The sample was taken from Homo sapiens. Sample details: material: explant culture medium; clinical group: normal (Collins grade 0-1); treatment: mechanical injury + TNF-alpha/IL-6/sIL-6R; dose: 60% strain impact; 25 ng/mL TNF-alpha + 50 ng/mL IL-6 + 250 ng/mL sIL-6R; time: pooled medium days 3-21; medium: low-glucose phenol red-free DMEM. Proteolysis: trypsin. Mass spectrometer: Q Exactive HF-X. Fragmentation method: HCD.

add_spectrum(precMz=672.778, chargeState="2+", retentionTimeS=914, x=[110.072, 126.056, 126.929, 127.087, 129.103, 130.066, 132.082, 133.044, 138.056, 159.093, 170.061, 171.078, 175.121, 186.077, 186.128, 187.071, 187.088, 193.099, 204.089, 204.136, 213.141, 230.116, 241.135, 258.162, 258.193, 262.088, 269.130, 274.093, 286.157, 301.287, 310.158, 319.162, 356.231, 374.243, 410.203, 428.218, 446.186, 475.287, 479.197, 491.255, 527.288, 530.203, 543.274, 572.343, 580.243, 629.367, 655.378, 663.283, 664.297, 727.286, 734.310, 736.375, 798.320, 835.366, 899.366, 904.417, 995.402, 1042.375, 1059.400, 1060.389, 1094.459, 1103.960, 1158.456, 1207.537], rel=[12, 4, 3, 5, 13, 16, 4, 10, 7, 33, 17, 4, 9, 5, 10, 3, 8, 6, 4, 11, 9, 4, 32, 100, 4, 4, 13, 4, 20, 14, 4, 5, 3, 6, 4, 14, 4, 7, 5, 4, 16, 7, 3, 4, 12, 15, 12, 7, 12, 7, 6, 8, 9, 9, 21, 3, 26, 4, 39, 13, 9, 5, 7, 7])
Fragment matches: 204.136 (y2 +GK); 319.162 (y3 +D); 479.197 (y4 +C[Carbamidomethyl]); 580.243 (y5 +T); 727.286 (y6 +M[Oxidation]); 798.320 (y7 +A); 899.366 (y8 +T); 1059.400 (y9 +C[Carbamidomethyl]); 530.203 (y9++); 286.157 (b2 +WV); 446.186 (b3 +C[Carbamidomethyl]); 129.103 (y1-H2O); 663.283 (y6-CH4SO); 835.366 (y8-CH4SO); 995.402 (y9-CH4SO); 1042.375 (y9-NH3); 258.162 (a2); 262.088 (C[Carbamidomethyl]T internal); 133.044 (immonium C(cam)); 159.093 (immonium W)
Assignment: WVC[Carbamidomethyl]TAM[Oxidation]TC[Carbamidomethyl]DGK [firm]
Modified residues: carbamidomethylation on C3, oxidation on M6 and carbamidomethylation on C8; Elemental formula: C54H85N15O19S3; Calculated monoisotopic mass: 1343.5308 Da; Matched intensity: 49%; Measured neutral mass: 1343.541 Da; Peptide ends: one end was not made by the enzyme